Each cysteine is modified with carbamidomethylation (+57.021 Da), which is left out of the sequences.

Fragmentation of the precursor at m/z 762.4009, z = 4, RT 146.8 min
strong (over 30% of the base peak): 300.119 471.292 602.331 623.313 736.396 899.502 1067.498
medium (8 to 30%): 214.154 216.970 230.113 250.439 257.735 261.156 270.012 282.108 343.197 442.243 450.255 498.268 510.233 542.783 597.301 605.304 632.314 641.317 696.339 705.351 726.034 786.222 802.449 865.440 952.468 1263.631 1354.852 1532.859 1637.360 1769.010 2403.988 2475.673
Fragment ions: 230.113 = TQ internal, 261.156 = y2, 282.108 = PSD-H2O internal, 300.119 = PSD internal, 343.197 = LTQ internal, 450.255 = y8²⁺, 471.292 = y4, 510.233 = b5, 602.331 = y5, 605.304 = b6-H2O, 623.313 = b6, 632.314 = b12-H2O²⁺, 641.317 = b12²⁺, 696.339 = b13-H2O²⁺, 705.351 = b13²⁺, 736.396 = b7, 802.449 = y7, 865.440 = b8, 899.502 = y8, 952.468 = b9, 1067.498 = b10, 1263.631 = b12-H2O
Match: DGIHSLLESDLTQLLVNPSDPTVMPLNK 90%
Mods: none; Elemental formula: C133H220N34O45S; Mass error: +1.7 ppm; Intensity explained: 72%; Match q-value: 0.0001; Measured neutral mass: 3045.574 Da

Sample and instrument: Sample organism: Sparus aurata. Conditions of this sample: material: liver; trial: overcrowding; time: 54 days. The protein sample was treated with trypsin for digestion. What were the spectra measured on? Q Exactive.